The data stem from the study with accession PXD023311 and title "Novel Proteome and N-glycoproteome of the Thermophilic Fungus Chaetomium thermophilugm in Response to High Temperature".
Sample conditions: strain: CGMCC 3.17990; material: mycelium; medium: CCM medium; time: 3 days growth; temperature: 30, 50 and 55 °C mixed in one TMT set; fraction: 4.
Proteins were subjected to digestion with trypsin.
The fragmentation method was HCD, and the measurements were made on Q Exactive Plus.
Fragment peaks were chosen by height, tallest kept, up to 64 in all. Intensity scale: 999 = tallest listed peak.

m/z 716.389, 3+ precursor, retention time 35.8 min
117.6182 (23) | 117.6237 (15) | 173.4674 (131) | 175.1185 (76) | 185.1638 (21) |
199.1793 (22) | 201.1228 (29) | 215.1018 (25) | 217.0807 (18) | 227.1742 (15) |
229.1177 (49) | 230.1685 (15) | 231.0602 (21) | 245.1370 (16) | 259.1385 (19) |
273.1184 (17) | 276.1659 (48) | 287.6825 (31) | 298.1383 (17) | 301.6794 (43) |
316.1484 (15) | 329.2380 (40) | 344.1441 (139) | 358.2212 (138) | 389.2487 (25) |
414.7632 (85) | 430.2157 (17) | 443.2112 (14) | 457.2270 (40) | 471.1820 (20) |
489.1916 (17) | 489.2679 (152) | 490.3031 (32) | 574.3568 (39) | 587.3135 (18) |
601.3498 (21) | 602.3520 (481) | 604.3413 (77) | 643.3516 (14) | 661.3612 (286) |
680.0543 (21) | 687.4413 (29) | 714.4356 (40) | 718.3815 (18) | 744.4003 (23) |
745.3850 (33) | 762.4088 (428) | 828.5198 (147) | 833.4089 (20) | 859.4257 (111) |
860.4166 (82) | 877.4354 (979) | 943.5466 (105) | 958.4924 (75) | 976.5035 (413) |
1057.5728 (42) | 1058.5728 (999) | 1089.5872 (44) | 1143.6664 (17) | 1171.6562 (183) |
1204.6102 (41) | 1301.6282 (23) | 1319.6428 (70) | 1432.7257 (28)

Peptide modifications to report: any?
Yes, it is modified: a TMT 6/10/11-plex tag on the N-terminus and carbamidomethylation on C2.

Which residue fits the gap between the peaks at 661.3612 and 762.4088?
Delta = 101.0476; match: threonine (T) (residue mass 101.0477).

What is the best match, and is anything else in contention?
(tmt)-VC(cam)ILIDDLVDTGNTITR
Estimated probability: 99%
Competing matches: none close

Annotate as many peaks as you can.
y1 = 175.1185, int. IL-CO = 199.1793, int. ID-CO = 201.1228, int. VD = 215.1018, int. DT = 217.0807, int. IL = 227.1742, int. ID = 229.1177, tag ion = 230.1685, int. DD = 231.0602, y2-NH3 = 259.1385, int. TGN = 273.1184, y2 = 276.1659, int. VDT-H2O = 298.1383, int. VDT = 316.1484, b1 = 329.2380, int. IDD = 344.1441, y3 = 389.2487, y8-H2O^2+ = 430.2157, int. DDLV = 443.2112, int. LIDD = 457.2270, b2 = 489.2679, a3 = 574.3568, y5-NH3 = 587.3135, b3 = 602.3520, y5 = 604.3413, y6-H2O = 643.3516, y6 = 661.3612, y7-H2O = 744.4003, y7-NH3 = 745.3850, y7 = 762.4088, b5 = 828.5198, y8-H2O = 859.4257, y8-NH3 = 860.4166, y8 = 877.4354, b6 = 943.5466, y9-H2O = 958.4924, y9 = 976.5035, b7 = 1058.5728, y10 = 1089.5872, a8 = 1143.6664, b8 = 1171.6562, y11 = 1204.6102, y12-H2O = 1301.6282, y12 = 1319.6428, y13 = 1432.7257

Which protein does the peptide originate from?
ribose-phosphate diphosphokinase (CTHT_0004740, G0RXY6, Chaetomium thermophilum), residues 333 to 349.

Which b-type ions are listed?
b1, b2, b3, b5, b6, b7 and b8.

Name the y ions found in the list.
y1, y2, y3, y5, y6, y7, y8, y9, y10, y11, y12 and y13.